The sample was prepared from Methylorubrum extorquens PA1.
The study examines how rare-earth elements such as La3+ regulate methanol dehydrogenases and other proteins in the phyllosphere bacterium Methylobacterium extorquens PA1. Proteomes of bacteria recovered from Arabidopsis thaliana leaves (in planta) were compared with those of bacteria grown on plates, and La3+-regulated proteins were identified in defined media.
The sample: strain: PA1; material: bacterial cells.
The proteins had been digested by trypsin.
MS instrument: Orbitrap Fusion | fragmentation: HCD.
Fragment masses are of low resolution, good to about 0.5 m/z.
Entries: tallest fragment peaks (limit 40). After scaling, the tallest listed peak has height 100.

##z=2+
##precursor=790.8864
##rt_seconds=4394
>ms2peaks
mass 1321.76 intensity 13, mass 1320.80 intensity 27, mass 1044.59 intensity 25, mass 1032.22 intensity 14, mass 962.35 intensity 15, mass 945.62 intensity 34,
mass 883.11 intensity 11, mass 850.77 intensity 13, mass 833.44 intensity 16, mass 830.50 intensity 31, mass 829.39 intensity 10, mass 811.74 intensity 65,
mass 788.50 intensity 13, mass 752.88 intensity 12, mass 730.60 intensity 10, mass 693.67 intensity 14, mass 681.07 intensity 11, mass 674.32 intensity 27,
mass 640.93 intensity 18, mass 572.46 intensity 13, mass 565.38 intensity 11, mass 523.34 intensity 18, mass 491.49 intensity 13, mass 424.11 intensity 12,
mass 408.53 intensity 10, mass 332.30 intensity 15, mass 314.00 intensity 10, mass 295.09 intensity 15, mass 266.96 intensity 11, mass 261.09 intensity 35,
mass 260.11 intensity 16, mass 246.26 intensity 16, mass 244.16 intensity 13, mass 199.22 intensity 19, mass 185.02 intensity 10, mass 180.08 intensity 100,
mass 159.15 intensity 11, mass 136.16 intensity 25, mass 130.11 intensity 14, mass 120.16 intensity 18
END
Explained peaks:
y2	246.26
y6	674.32
y8	830.50
y9	945.62
y10	1044.59
y12	1320.80
b2	261.09
imm. F	120.16
y12 M+1	1321.76
Peptide call: IM(ox)FEVDGVAEDIAR
Match probability: 0.99
Mods: oxidation on M2
Theoretical neutral mass: 1579.7552 Da
Precursor mass error: +1.9 ppm
Intensity explained: 29%
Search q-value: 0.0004
Protein: Large ribosomal subunit protein uL16 (rplP, A9W4Q8)
Residues: 102-115
Taxon: Methylorubrum extorquens
Observed mass: 1579.758 Da
Order taken from the database: I1-M2, F3-E4, G7-V8, A9-I12, A13-R14